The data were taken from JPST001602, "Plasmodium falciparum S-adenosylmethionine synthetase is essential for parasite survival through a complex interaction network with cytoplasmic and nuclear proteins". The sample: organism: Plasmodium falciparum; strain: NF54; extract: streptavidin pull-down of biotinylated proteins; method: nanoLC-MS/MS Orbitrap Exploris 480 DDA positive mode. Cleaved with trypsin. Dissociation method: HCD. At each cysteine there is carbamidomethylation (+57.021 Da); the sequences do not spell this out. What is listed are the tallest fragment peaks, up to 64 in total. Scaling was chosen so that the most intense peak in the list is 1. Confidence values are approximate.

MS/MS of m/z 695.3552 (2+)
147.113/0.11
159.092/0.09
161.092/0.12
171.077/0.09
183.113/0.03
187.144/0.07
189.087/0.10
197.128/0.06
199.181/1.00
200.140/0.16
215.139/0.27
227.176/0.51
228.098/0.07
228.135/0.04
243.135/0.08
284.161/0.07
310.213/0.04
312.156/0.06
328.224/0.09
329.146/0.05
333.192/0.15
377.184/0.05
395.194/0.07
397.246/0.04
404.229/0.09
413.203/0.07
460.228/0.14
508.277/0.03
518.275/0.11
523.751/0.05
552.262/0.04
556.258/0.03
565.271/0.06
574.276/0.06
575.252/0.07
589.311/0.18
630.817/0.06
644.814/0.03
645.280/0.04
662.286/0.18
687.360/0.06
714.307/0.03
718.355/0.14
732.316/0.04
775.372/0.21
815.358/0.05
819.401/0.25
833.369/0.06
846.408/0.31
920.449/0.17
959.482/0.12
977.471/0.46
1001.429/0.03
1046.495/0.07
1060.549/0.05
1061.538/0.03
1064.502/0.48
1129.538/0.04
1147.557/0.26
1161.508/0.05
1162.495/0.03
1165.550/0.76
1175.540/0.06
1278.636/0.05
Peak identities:
215.139 → a2+
243.135 → b2+
312.156 → b3-H2O+
413.203 → b4-H2O+
460.228 → y4+
575.252 → y5+
662.286 → y6+
775.372 → y7+
846.408 → y8+
959.482 → y9+
1060.549 → y10+
Sequences that fit:
1) EISTLALSDGNNR: 0.99
Mods: none
Calculated mass: 1388.6896 Da
Mass error: +4.5 ppm
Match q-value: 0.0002
Order taken from the database: E1-I2, G10-R13